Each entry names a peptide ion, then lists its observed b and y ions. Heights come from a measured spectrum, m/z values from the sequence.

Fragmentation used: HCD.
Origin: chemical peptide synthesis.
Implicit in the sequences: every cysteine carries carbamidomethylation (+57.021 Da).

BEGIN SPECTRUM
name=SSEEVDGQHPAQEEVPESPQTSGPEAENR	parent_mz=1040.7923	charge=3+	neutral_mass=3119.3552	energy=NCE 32
Product m/z	Relative	assignment
175.071	6	b2
175.119	7	y1
289.162	21	y2
304.114	10	b3
358.172	9	y6^2+
386.683	1	y7^2+
418.204	11	y3
430.199	1	y8^2+
433.157	24	b4
489.242	22	y4
532.225	11	b5
544.752	2	y10^2+
593.278	66	y11^2+
618.284	2	y5
633.273	3	b12^2+
636.794	25	y12^2+
647.252	6	b6
697.795	7	b13^2+
701.316	1	y13^2+
704.273	2	b7
715.337	28	y6
749.842	100	y14^2+
762.316	15	b14^2+
772.358	59	y7
799.376	7	y15^2+
811.850	5	b15^2+
832.332	4	b8
859.390	55	y8
860.376	20	b16^2+
960.438	61	y9
968.414	3	b18^2+
969.391	29	b9
1076.493	1	y20^2+
1088.497	12	y10
1137.481	7	b11
1145.023	2	y21^2+
1185.549	100	y11
1203.520	1	b23^2+
1237.563	5	y23^2+
1265.539	8	b12
1272.582	33	y12
1295.076	3	y24^2+
1344.610	2	y25^2+
1394.582	6	b13
1401.624	10	y13
1409.132	2	y26^2+
1498.677	81	y14
1523.625	27	b14
1597.745	3	y15
1622.693	51	b15
1848.788	3	b17
1935.820	4	b18
END SPECTRUM

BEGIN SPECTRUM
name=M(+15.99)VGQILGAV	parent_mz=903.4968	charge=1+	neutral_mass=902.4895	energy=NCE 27
Product m/z	Relative	assignment
189.123	1	y2
246.145	1	y3
247.111	13	b2
304.133	7	b3
359.229	5	y4
432.191	68	b4
472.313	7	y5
545.275	100	b5
600.372	4	y6
657.393	6	y7
658.359	62	b6
715.381	16	b7
756.461	1	y8
786.418	41	b8
END SPECTRUM

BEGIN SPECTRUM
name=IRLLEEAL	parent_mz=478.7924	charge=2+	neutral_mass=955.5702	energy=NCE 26
Product m/z	Relative	assignment
132.102	53	y1
203.139	27	y2
270.192	3	b2
313.205	4	b5^2+
332.182	2	y3
377.727	14	b6^2+
383.277	2	b3
413.245	8	b7^2+
461.224	1	y4
496.361	13	b4
574.308	1	y5
625.403	24	b5
687.392	1	y6
754.446	89	b6
825.483	100	b7
843.493	2	y7
END SPECTRUM

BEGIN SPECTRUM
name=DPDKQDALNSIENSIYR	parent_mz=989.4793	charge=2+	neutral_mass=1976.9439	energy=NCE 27
Product m/z	Relative	assignment
175.119	5	y1
213.087	3	b2
328.114	4	b3
338.182	4	y2
451.266	2	y3
456.209	7	b4
584.267	9	b5
652.341	5	y5
699.294	6	b6
770.332	4	b7
781.384	8	y6
825.926	19	y14^2+
883.439	17	y15^2+
894.468	5	y7
931.966	100	y16^2+
981.500	15	y8
997.458	2	b9
1084.491	1	b10
1095.543	17	y9
1208.627	11	y10
1279.664	12	y11
1394.691	16	y12
1522.750	15	y13
END SPECTRUM

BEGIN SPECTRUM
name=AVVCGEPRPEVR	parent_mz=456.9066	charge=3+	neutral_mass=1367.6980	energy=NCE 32
Product m/z	Relative	assignment
171.113	19	b2
175.119	10	y1
270.181	1	b3
274.187	28	y2
377.222	38	y6^2+
441.743	1	y7^2+
470.254	20	y8^2+
500.283	6	y4
550.269	68	y9^2+
599.803	100	y10^2+
649.338	4	y11^2+
753.437	1	y6
939.501	1	y8
1099.531	1	y9
END SPECTRUM

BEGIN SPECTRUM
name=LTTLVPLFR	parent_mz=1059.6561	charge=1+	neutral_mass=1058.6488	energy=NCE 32
Product m/z	Relative	assignment
175.119	80	y1
215.139	19	b2
316.187	47	b3
322.187	17	y2
429.271	57	b4
528.339	20	b5
532.324	100	y4
625.392	6	b6
631.393	14	y5
744.477	10	y6
845.524	6	y7
885.544	6	b8
END SPECTRUM

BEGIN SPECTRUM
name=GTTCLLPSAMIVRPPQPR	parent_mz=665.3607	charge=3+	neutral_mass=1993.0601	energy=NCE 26
Product m/z	Relative	assignment
175.119	2	y1
272.172	2	y2
420.155	1	b4
533.239	4	b5
594.336	1	y5
646.323	7	b6
674.880	100	y12^2+
731.422	42	y13^2+
787.964	28	y14^2+
867.979	15	y15^2+
918.503	5	y16^2+
END SPECTRUM

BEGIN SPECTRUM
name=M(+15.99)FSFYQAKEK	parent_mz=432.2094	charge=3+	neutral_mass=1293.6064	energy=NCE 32
Product m/z	Relative	assignment
147.113	44	y1
238.147	6	y4^2+
276.155	44	y2
295.111	31	b2
302.177	6	y5^2+
382.143	8	b3
383.708	28	y6^2+
404.250	37	y3
457.243	26	y7^2+
475.287	100	y4
500.759	16	y8^2+
529.212	3	b4
603.346	54	y5
766.409	59	y6
913.478	10	y7
1000.510	5	y8
END SPECTRUM

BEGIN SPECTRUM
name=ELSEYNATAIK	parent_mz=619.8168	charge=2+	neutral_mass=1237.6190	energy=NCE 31
Product m/z	Relative	assignment
147.113	77	y1
243.134	87	b2
260.197	66	y2
330.166	19	b3
331.234	22	y3
432.282	15	y4
459.209	11	b4
503.319	12	y5
617.362	58	y6
780.425	100	y7
909.468	30	y8
996.500	99	y9
END SPECTRUM

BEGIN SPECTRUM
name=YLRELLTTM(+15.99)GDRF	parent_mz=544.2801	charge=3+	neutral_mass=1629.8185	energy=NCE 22
Product m/z	Relative	assignment
166.086	19	y1
217.132	1	b3^2+
219.111	2	y3^2+
277.155	4	b2
321.139	28	y5^2+
322.187	5	y2
338.195	12	b5^2+
371.663	91	y6^2+
394.737	21	b6^2+
422.187	63	y7^2+
433.256	4	b3
437.214	5	y3
445.261	32	b7^2+
478.729	6	y8^2+
494.236	87	y4
495.785	13	b8^2+
562.298	4	b4
569.302	8	b9^2+
597.813	2	b10^2+
641.271	100	y5
675.382	37	b5
677.843	22	y11^2+
733.377	7	b12^2+
734.385	10	y12^2+
742.319	72	y6
788.466	67	b6
843.367	42	y7
889.514	38	b7
956.451	4	y8
990.562	9	b8
END SPECTRUM